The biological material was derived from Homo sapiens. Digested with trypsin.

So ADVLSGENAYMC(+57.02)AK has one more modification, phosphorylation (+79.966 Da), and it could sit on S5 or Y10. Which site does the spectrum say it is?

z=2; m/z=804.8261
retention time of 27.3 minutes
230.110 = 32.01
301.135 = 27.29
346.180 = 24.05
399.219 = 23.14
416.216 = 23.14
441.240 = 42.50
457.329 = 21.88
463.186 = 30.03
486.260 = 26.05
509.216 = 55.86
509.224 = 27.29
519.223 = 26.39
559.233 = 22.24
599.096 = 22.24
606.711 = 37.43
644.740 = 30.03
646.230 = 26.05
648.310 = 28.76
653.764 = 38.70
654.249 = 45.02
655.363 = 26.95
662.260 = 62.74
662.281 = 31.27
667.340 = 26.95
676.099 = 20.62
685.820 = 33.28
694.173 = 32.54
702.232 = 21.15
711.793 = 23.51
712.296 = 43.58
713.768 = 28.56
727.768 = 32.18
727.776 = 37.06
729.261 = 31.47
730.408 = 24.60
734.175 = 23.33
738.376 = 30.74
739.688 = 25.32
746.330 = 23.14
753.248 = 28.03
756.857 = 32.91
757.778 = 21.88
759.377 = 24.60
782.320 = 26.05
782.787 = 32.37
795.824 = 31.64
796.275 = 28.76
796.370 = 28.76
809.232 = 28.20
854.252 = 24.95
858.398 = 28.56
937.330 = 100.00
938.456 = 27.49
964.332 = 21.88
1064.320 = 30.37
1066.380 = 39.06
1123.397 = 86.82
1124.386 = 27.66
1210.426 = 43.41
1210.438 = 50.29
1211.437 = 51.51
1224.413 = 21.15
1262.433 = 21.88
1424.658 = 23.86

y7 at 937.330, y8 at 1066.380 and y9 at 1123.397: consistent with Y10, not with S5. The site of modification is Y10; the peptide is ADVLSGENAY(+79.97)MC(+57.02)AK.

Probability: 0.99
Assignments: 399.219 is b4, 486.260 is b5, 509.224 is y4, 662.260 is y11(2+), 711.793 is y12(2+), 795.824 is parent-H2O(2+), 937.330 is y7, 1066.380 is y8, 1123.397 is y9, 1210.426 is y10, 1211.437 is y10 13C